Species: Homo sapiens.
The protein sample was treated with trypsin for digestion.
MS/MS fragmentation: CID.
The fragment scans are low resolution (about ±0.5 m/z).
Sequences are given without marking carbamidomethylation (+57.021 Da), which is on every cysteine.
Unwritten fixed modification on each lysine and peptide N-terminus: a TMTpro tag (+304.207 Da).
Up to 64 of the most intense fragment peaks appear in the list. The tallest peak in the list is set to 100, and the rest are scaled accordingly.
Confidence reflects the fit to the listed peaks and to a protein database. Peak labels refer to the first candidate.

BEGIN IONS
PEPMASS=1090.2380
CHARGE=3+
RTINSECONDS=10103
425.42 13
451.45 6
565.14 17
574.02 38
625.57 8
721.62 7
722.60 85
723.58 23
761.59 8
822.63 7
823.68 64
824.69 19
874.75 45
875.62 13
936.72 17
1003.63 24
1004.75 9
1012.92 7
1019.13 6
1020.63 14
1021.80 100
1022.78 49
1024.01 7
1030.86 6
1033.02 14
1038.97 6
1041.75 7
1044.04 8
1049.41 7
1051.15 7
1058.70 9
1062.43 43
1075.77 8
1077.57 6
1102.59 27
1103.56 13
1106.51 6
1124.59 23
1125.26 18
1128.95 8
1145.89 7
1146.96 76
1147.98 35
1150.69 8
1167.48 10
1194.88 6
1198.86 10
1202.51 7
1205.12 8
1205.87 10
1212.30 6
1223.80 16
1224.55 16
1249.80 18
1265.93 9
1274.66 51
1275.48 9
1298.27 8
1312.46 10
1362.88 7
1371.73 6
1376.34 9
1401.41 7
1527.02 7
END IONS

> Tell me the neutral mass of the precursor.
3267.692 Da, which is the difference m/z − 1.00728 multiplied by 3.

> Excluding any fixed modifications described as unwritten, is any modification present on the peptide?
The answer is no.

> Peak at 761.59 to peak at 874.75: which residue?
The interval measures 113.16 and matches leucine or isoleucine (L/I), residue mass 113.08.

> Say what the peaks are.
y1 = 451.45, y3 = 625.57, y4 = 722.60, y5 = 823.68, y6 = 936.72, y8 = 1146.96, y8++ = 574.02, y18++ = 1124.59, b4 = 761.59, b5 = 874.75, b6 = 1021.80, b8 = 1205.87, b15++ = 1012.92, b16++ = 1062.43, b18++ = 1167.48, b19++ = 1223.80, y8-H2O = 1128.95, y4 iso1 = 723.58, y5 iso1 = 824.69, b5 iso1 = 875.62, b6 iso1 = 1022.78, y8 iso1 = 1147.98

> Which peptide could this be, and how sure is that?
VDLELFPSPDMECADVPLLTPSSK (confidence 0.99)